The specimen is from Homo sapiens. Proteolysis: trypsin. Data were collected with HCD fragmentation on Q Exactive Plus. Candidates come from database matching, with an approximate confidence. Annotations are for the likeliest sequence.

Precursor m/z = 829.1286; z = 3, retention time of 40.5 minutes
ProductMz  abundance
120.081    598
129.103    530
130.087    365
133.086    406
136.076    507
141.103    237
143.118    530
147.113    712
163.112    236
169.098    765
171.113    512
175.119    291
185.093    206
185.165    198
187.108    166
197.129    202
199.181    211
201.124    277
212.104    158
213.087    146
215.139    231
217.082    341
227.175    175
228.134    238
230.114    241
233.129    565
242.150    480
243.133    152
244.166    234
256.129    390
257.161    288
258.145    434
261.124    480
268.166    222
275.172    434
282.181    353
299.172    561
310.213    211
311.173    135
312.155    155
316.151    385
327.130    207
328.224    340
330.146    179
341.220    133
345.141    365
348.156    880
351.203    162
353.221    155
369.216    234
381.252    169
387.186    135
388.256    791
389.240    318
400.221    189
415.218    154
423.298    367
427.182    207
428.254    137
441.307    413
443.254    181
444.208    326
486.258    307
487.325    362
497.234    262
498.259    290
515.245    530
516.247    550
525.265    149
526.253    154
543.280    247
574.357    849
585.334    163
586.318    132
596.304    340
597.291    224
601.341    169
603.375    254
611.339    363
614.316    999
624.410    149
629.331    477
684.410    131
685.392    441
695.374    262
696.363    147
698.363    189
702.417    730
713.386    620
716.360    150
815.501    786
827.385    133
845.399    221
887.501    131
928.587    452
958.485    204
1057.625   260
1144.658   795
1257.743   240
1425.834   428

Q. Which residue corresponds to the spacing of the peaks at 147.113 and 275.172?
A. Subtraction gives 128.059, which matches the residue mass of glutamine (Q) (128.059).

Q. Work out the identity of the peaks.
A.
y1 +K 147.113
y2 +Q 275.172
y3 +L 388.256
y4 +V 487.325
y4 2+ 244.166
y5 +S 574.357
y6 +Q 702.417
y7 +I 815.501
y8 +L 928.587
y9 +E 1057.625
y10 +S 1144.658
y11 +I 1257.743
y13 +PA 1425.834
b2 +AV 171.113
b3 +Q 299.172
b4 +T 400.221
b5 +D 515.245
b6 +V 614.316
b7 +V 713.386
y1-H2O 129.103
y1-NH3 130.087
y2-H2O 257.161
y2-NH3 258.145
y6-H2O 684.410
y6-NH3 685.392
b5-H2O 497.234
b6-H2O 596.304
b6-NH3 597.291
b7-H2O 695.374
b7-NH3 696.363
a2 143.118
a6 586.318
internal-PA-CO 141.103
internal-PA 169.098
internal-SP 185.093
internal-SV 187.108
internal-VP 197.129
internal-LI-CO 199.181
internal-IS 201.124
internal-QT-H2O 212.104
internal-EL-CO 215.139
internal-TD 217.082
internal-LI 227.175
internal-VQ 228.134
internal-QT 230.114
internal-PY-CO 233.129
internal-IQ 242.150
internal-EL 243.133
internal-SPA 256.129
internal-PY 261.124
internal-PAI 282.181
internal-TDV 316.151
internal-QTD-H2O 327.130
internal-PYS-H2O 330.146
internal-VLQ 341.220
internal-QTD 345.141
internal-PYS 348.156
internal-SPAI 369.216
internal-TDVV 415.218
internal-IQSV 428.254
internal-ISEL 443.254
internal-VQTD 444.208
internal-PAISE 498.259
internal-PYSPA 516.247
internal-PAISEL 611.339
internal-PYSPAI 629.331
imm Y 136.076

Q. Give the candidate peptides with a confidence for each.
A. AVQTDVVPYSPAISELIQSVLQK (prob. 99%)

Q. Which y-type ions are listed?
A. y1, y2, y3, y4, y5, y6, y7, y8, y9, y10, y11 and y13.

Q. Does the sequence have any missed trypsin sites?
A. There are none.

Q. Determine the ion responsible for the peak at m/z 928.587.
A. The peak at m/z 928.587 is the ion y8, which here means the last 8 residues (LIQSVLQK), charge 1+.

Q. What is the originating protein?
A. Syntabulin (SYBU, Q9NX95), residues 487 to 509.